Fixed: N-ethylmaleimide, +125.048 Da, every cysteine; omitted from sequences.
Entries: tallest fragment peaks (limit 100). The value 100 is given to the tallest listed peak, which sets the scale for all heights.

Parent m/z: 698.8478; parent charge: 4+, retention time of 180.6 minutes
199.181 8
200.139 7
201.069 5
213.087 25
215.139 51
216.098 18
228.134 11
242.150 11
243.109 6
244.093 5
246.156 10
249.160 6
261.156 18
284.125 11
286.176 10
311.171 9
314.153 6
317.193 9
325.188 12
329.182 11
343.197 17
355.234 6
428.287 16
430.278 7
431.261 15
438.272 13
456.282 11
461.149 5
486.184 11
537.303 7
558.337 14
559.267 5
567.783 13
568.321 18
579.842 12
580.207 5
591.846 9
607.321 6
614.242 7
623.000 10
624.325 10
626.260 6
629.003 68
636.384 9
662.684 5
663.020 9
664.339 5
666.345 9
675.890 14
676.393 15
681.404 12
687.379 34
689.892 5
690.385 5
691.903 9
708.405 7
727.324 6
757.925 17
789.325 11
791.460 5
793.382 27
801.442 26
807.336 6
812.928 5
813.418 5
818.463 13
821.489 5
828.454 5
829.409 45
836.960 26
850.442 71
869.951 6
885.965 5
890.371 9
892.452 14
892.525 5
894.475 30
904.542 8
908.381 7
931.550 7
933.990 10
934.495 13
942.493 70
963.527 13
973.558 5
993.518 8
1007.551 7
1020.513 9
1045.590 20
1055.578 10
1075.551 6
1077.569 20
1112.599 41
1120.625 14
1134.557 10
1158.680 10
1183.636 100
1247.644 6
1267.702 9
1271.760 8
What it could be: {"NTLCSYTPDASDQLLNLHLHGINK": 0.99}
Calculated monoisotopic mass: 2791.3599 Da | Bonds covered: 17 of 23 | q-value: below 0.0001
Marked peaks: 216.098 (b2) | 261.156 (y2) | 284.125 (internal-PDA) | 311.171 (b3-H2O) | 329.182 (b3) | 355.234 (internal-QLL) | 431.261 (y4) | 486.184 (internal-PDASD) | 568.321 (y5) | 579.842 (y10++) | 580.207 (internal-CSYT) | 614.242 (internal-PDASDQ) | 626.260 (b5-H2O) | 629.003 (y17+++) | 636.384 (y11++) | 662.684 (y18+++) | 663.020 (y18+++ M+1) | 681.404 (y6) | 691.903 (y12-NH3++) | 757.925 (y13++) | 789.325 (b6-H2O) | 801.442 (y14++) | 807.336 (b6) | 818.463 (y7) | 828.454 (y15-NH3++) | 836.960 (y15++) | 885.965 (y16-NH3++) | 890.371 (b7-H2O) | 894.475 (y16++) | 908.381 (b7) | 931.550 (y8) | 933.990 (y17-H2O++) | 934.495 (y17-NH3++) | 993.518 (y18++) | 1045.590 (y9) | 1158.680 (y10) | 1271.760 (y11)
Probable co-eluting peptide: TIAGIIYENYLK, charge 2, m/z 699.39; its peaks: 215.139 (b2) | 286.176 (b3) | 343.197 (b4) | 456.282 (b5) | 537.303 (y4) | 666.345 (y5) | 829.409 (y6) | 942.493 (y7) | 1055.578 (y8) | 1112.599 (y9) | 1183.636 (y10)

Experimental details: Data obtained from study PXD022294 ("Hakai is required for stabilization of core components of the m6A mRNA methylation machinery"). Biological source: Drosophila melanogaster. Sample details: strain: S2R+; material: cells; genotype: control knockdown (lacZ dsRNA). The digestion used trypsin. Which instrument and fragmentation? Q Exactive Plus and HCD.